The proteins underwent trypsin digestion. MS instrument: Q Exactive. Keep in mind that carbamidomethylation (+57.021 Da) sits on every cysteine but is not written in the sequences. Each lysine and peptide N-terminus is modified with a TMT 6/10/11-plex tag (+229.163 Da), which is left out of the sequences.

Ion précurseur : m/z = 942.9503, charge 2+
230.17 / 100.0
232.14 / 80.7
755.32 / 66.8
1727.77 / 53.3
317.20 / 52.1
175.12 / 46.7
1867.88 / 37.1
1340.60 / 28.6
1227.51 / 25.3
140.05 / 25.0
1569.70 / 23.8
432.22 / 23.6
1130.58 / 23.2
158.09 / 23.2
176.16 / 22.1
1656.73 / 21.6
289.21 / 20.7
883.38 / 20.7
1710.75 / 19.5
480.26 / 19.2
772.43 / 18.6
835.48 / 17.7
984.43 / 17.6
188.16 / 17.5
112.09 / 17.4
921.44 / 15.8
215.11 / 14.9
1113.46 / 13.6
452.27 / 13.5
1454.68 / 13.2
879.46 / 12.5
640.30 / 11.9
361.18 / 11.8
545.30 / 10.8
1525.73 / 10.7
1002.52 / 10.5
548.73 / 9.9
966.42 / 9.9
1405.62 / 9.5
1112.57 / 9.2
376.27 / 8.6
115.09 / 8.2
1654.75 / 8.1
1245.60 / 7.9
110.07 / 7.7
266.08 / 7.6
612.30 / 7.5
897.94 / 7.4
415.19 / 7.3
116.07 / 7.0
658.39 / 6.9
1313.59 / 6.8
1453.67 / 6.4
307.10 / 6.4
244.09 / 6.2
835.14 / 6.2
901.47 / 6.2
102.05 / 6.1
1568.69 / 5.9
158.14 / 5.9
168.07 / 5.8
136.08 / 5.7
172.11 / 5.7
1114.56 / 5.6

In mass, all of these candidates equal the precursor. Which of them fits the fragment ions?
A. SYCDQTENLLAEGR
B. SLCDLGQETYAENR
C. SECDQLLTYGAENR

Option A.

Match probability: 0.99
Peak assignments: imm E (102.05) | imm R-NH3 (112.09) | imm Y (136.08) | y1-NH3 (158.09) | y1 (175.12) | y2-NH3 (215.11) | intact tag (230.17) | y2 (232.14) | int DQ (244.09) | a1 (289.21) | b1 (317.20) | y3 (361.18) | y4-NH3 (415.19) | y4 (432.22) | a2 (452.27) | b2 (480.26) | y5 (545.30) | a3 (612.30) | b3 (640.30) | y6 (658.39) | b4 (755.32) | y7 (772.43) | b5 (883.38) | y8 (901.47) | b6-H2O (966.42) | b6 (984.43) | y9 (1002.52) | y10-H2O (1112.57) | y10 (1130.58) | b8 (1227.51) | y11 (1245.60) | b9 (1340.60) | y12 (1405.62) | b10 (1453.67) | y13 (1568.69)